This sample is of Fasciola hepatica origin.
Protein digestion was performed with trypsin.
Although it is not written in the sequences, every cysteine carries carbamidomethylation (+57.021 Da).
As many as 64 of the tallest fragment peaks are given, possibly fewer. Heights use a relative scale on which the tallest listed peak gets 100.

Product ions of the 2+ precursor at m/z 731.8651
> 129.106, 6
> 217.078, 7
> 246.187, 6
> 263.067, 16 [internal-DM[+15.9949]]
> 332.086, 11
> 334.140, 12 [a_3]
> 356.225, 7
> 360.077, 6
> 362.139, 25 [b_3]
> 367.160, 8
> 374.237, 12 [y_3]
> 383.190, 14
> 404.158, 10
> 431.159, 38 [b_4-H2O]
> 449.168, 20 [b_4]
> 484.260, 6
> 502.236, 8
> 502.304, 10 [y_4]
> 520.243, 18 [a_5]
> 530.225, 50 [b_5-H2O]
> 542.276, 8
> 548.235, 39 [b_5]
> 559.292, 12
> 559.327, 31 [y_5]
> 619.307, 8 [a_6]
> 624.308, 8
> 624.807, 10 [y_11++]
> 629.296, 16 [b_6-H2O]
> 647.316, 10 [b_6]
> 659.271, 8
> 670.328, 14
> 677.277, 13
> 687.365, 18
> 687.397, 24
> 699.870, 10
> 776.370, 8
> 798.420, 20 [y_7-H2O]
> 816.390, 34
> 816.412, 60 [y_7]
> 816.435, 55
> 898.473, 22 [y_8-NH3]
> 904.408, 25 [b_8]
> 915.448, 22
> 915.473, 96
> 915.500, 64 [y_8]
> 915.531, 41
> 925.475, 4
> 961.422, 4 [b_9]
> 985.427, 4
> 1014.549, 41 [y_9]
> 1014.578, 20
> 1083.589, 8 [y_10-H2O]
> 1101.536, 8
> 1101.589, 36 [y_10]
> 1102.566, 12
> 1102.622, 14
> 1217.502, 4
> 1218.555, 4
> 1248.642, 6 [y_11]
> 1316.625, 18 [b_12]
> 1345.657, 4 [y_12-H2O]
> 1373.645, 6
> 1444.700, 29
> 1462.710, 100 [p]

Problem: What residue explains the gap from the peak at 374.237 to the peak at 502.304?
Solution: The gap is 128.067, which matches glutamine (Q), residue mass 128.059.

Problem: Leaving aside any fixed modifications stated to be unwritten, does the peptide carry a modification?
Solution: Yes, oxidation on M3.

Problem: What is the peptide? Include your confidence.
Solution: VDM[+15.9949]SVVEQGQQVK
Match probability: 0.99

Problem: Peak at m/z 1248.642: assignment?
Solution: The ion y_11 gives the peak at m/z 1248.642; it corresponds to the last 11 residues (MSVVEQGQQVK), charge 1+.

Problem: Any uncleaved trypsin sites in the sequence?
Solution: Missed cleavages: none.

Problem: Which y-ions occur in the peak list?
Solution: y3, y4, y5, y7, y8, y9, y10 and y11.